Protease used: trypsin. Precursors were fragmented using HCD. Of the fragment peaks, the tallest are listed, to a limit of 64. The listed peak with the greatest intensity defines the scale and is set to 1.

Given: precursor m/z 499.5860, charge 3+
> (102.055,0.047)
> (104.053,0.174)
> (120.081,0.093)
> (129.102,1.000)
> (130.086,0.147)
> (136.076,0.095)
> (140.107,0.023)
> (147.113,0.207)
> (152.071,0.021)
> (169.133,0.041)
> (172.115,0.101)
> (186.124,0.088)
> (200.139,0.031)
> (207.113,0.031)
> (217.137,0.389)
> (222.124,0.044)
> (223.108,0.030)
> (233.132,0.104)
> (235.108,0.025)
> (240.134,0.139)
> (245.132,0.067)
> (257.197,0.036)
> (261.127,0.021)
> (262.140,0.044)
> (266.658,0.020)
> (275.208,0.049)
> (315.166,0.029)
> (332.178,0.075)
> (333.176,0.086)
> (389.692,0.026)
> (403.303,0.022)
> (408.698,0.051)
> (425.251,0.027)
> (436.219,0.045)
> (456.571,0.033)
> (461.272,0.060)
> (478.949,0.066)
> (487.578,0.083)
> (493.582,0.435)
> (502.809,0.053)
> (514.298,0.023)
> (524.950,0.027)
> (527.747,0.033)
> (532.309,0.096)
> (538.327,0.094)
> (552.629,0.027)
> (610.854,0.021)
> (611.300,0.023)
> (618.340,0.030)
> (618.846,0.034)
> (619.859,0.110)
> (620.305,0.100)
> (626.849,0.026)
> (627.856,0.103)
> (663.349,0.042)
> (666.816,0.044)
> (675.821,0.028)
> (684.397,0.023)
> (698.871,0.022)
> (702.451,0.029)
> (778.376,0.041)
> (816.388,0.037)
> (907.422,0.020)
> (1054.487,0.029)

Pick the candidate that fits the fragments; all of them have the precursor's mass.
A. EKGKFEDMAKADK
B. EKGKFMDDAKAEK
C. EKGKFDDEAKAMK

Choice A (EKGKFEDMAKADK).

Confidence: 99%
Peaks accounted for: a1 = 102.055; M immonium = 104.053; F immonium = 120.081; y1-H2O = 129.102; y1-NH3 = 130.086; y1 = 147.113; internal KG = 186.124; internal AK = 200.139; b2-H2O = 240.134; y2 = 262.140; y5(2+) = 266.658; b3 = 315.166; y6(2+) = 332.178; y3 = 333.176; y7(2+) = 389.692; b7-H2O(2+) = 408.698; b4-H2O = 425.251; y12(3+) = 456.571; y4 = 461.272; precursor-H2O(3+) = 493.582; y5-H2O = 514.298; y9(2+) = 527.747; y5 = 532.309; y11-H2O(2+) = 611.300; y11(2+) = 620.305; y6 = 663.349; b12-H2O(2+) = 666.816; b12(2+) = 675.821; y7 = 778.376; b7-H2O = 816.388; y8 = 907.422; y9 = 1054.487